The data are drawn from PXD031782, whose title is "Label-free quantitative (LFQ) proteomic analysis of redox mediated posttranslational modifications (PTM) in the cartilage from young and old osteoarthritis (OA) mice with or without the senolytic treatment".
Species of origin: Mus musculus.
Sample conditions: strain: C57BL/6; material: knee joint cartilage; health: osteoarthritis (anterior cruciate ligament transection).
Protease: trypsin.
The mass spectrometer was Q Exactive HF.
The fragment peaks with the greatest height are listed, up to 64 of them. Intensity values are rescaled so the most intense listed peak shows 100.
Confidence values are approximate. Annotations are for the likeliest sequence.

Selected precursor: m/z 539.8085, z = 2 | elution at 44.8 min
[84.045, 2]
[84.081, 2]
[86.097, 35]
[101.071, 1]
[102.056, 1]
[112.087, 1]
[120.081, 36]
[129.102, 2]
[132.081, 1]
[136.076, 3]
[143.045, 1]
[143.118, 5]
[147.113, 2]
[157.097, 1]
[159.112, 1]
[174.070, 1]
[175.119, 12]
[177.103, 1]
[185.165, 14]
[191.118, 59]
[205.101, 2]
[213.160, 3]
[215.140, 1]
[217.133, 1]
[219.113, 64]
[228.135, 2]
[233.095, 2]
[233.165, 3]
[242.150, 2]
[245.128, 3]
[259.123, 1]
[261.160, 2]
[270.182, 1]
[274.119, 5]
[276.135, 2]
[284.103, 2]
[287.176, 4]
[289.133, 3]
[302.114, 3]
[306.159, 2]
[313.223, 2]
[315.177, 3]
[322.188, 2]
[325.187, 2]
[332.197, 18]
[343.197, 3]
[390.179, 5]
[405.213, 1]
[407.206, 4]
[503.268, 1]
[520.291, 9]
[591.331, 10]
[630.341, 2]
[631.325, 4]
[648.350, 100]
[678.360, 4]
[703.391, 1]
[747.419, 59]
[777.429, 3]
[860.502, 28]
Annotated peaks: y1 +R 175.119; y2 +M 306.159; y3 +T 407.206; y4 +L 520.291; y5 +A 591.331; y6 +G 648.350; y7 +V 747.419; y8 +L 860.502; b2 +AF 219.113; b3 +L 332.197; y2-NH3 289.133; y3-NH3 390.179; y4-NH3 503.268; y6-H2O 630.341; y6-NH3 631.325; a2 191.118; internal VG-CO 129.102; internal VG 157.097; internal LV-CO 185.165; internal TM-CO 205.101; internal LV 213.160; internal LT 215.140; internal VGA 228.135; internal TM 233.095; internal FL-CO 233.165; internal GAL 242.150; internal FL 261.160; internal LVG 270.182; internal GALT 343.197; imm. L/I 86.097; imm. R-NH3 112.087; imm. F 120.081
Sequences that fit:
1. AFLVGALTMR, very high, 99%
Mods: none; Precursor mass error: +1.8 ppm; Explained intensity: 89%; Precursor neutral mass: 1077.602 Da